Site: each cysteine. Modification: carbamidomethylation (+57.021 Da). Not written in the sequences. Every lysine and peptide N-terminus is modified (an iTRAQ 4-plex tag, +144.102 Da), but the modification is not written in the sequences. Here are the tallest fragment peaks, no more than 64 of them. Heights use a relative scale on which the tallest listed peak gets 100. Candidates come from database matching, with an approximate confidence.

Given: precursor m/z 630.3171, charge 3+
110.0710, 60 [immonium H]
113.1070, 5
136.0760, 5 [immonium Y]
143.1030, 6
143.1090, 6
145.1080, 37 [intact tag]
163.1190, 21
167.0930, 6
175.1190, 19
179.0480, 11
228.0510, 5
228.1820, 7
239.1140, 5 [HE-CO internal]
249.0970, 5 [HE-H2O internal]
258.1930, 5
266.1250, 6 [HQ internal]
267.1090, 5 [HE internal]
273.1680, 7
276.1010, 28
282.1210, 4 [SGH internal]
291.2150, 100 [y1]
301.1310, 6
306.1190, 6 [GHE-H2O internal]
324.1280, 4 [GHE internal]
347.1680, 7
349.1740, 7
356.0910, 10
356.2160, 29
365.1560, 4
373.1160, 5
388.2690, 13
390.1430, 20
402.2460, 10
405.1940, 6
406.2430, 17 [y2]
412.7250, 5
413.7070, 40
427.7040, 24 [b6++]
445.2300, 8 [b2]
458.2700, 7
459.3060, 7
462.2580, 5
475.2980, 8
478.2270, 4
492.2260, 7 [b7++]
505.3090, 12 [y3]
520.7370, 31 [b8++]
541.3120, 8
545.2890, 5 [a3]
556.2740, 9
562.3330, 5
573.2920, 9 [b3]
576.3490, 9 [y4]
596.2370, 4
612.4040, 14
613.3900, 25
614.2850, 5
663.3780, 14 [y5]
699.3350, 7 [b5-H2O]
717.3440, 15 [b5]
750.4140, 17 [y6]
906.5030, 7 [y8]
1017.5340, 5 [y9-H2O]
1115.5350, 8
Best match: YHQSGHEGVSSAVDK, probability 99%
Calculated mass: 1887.9319 Da | Explained intensity: 52% | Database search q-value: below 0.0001 | From protein: CD151 antigen (Cd151, O35566) | Taxon: Mus musculus | Precursor neutral mass: 1887.929 Da | Residues whose order the peaks leave open: Y1-H2, S4-G5

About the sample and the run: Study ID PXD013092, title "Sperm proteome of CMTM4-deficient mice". Sample: Mus musculus. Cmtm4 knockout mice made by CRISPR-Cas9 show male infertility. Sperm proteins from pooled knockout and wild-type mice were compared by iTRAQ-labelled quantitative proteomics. Sample details: material: sperm; itraq mix: Cmtm4 knockout and wild type. enzyme=trypsin. The mass spectrometer used for acquisition was Q Exactive.